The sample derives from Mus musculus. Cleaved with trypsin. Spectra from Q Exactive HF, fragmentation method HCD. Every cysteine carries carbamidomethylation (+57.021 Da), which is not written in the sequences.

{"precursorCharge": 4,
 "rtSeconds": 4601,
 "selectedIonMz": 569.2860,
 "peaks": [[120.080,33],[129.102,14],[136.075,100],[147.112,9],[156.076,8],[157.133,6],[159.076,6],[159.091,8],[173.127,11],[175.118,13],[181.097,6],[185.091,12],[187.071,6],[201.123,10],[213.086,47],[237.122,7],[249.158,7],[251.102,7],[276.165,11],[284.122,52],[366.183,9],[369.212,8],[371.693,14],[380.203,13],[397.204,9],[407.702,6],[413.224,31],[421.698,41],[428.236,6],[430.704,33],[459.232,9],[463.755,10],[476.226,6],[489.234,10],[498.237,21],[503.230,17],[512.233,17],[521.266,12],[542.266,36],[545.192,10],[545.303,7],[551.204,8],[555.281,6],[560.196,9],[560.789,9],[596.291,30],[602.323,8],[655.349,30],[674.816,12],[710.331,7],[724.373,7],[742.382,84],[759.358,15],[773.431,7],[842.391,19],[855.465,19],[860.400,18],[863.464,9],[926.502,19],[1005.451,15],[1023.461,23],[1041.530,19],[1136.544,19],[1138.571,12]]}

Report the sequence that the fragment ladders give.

The precursor ion (m/z 569.2860, charge 4+) has a neutral mass of 2273.115 Da.

y ions in order from the C-terminus, measured from water plus a proton (19.018):
y1 175.118: +156.100 = R
y2 276.165: +101.047 = T
y3 413.224: +137.059 = H
y4 542.266: +129.042 = E
y5 655.349: +113.083 = L/I
y6 742.382: +87.033 = S
y7 855.465: +113.083 = L/I
y8 926.502: +71.037 = A
y9 1041.530: +115.028 = D
y10 1138.571: +97.041 = P
The last y ion falls 1135.55 short of MH+, which corresponds to a stretch that the mass alone does not identify

b ladder, read from the N-terminal end, beginning with a proton (1.007):
b? 459.232: +458.225 = a stretch that the mass alone does not identify
b? 596.291: +137.059 = H
b? 759.358: +163.067 = Y
b? 860.400: +101.042 = T
b? 1023.461: +163.061 = Y
b? 1136.544: +113.083 = L/I

These singly charged ions give only part of the sequence: <458.225>HYTYLPDALSLEHTR. Read L as L or I.

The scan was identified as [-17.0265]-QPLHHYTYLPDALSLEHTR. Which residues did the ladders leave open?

458.225 Da is [-17.0265]-QPLH, whose residues add up to 458.228.
Total: 2273.123 Da calculated, 2273.115 Da from the precursor.

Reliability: 99%
Matched peaks: 175.118 = y1 | 276.165 = y2 | 413.224 = y3 | 542.266 = y4 | 655.349 = y5 | 742.382 = y6 | 371.693 = y6^2 | 855.465 = y7 | 428.236 = y7^2 | 926.502 = y8 | 463.755 = y8^2 | 1041.530 = y9 | 521.266 = y9^2 | 1138.571 = y10 | 459.232 = b4 | 596.291 = b5 | 759.358 = b6 | 860.400 = b7 | 430.704 = b7^2 | 1023.461 = b8 | 512.233 = b8^2 | 1136.544 = b9 | 674.816 = b11^2 | 710.331 = b12^2 | 724.373 = y6-H2O | 560.789 = y10-H2O^2 | 842.391 = b7-H2O | 421.698 = b7-H2O^2 | 1005.451 = b8-H2O | 503.230 = b8-H2O^2 | 181.097 = a2 | 159.076 = DA-CO internal | 173.127 = LS-CO internal | 185.091 = PD-CO internal | 187.071 = DA internal | 201.123 = LS internal | 213.086 = PD internal | 284.122 = PDA internal | 397.204 = LPDA internal | 489.234 = YLPD internal | 136.075 = Imm-Y